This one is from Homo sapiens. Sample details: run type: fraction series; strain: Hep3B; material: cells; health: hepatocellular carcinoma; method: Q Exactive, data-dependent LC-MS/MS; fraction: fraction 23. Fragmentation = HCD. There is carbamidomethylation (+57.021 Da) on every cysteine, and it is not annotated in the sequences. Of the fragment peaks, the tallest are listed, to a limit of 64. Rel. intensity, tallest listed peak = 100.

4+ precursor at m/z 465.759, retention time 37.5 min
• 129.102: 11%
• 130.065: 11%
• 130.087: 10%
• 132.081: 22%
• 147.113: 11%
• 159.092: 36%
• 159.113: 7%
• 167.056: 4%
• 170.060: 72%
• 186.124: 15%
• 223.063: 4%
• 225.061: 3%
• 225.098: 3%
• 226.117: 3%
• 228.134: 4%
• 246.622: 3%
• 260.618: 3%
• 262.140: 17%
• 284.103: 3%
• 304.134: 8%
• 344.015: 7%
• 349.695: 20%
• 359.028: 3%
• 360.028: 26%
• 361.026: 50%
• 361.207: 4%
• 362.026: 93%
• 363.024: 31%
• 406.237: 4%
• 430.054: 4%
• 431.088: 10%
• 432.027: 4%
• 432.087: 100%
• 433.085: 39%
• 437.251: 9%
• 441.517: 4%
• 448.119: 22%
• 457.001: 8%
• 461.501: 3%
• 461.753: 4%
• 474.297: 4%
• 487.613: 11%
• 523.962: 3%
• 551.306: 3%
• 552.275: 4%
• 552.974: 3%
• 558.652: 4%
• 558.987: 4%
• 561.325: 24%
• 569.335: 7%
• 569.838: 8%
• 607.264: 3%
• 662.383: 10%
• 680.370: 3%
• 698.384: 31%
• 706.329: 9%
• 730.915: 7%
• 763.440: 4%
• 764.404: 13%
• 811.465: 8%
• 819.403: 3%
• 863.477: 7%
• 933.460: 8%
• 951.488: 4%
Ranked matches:
* WNVHSVLNVLHSLVDK, almost certain
Modified residues: none
Elemental formula: C85H134N24O23
Share of listed intensity explained: 32%
Protein: Eukaryotic translation initiation factor 3 subunit L (EIF3L, Q9Y262)
Species: Homo sapiens
Stretches of unproven order: N2-V3, S5-V6, L7-V9
Peak identities: 147.11: y1+ | 262.14: y2+ | 361.21: y3+ | 474.30: y4+ | 561.33: y5+ | 698.38: y6+ | 349.70: y6++ | 811.47: y7+ | 406.24: y7++ | 569.34: y10++ | 662.38: y12++ | 730.92: y13++ | 487.61: y13+++ | 558.65: y15+++ | 129.10: y1-H2O+ | 130.09: y1-NH3+ | 680.37: y6-H2O+ | 284.10: b2-NH3+ | 260.62: b4-NH3++ | 607.26: b5-NH3+ | 304.13: b5-NH3++ | 706.33: b6-NH3+ | 933.46: b8-NH3+ | 461.50: precursor-NH3++++ | 437.25: HSVL internal | 159.09: immonium W | 461.75: precursor-NH3++++ isotope | 558.99: y15+++ isotope | 569.84: y10++ isotope